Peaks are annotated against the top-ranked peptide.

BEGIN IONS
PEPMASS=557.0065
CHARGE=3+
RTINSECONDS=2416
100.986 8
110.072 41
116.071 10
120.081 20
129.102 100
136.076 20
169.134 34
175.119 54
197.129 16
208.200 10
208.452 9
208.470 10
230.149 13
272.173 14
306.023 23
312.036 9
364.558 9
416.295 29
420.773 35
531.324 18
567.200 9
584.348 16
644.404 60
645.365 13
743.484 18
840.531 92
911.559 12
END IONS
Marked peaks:
y1	175.119
y3	416.295
y4	531.324
y5	644.404
y6	743.484
y7	840.531
y7²⁺	420.773
y8	911.559
b2	230.149
b6	645.365
internal-PV-CO	169.134
internal-PV	197.129
Putative IDs:
1. TKQSTVLAPVIDLKR (prob. 99%)
Mods: none
Molecular formula: C74H133N21O22
Calculated monoisotopic mass: 1667.9934 Da
Mass error: +2.6 ppm
Matched intensity: 56%
Backbone bonds with an ion: 9 of 14
Organism: Homo sapiens
Observed mass: 1667.998 Da
Order not shown by the fragments: T1-K2, Q3-V6, L13-K14

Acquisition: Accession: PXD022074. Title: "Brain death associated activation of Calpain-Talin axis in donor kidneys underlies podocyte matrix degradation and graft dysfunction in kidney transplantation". Sample origin: Homo sapiens. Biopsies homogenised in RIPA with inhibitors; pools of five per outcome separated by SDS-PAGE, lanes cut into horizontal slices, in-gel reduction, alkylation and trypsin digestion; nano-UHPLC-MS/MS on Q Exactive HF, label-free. Experimental condition: run type: fraction series; material: kidney cortex biopsy, pooled; fraction: gel slice 13. The digest was prepared with trypsin. Instrument: Q Exactive HF.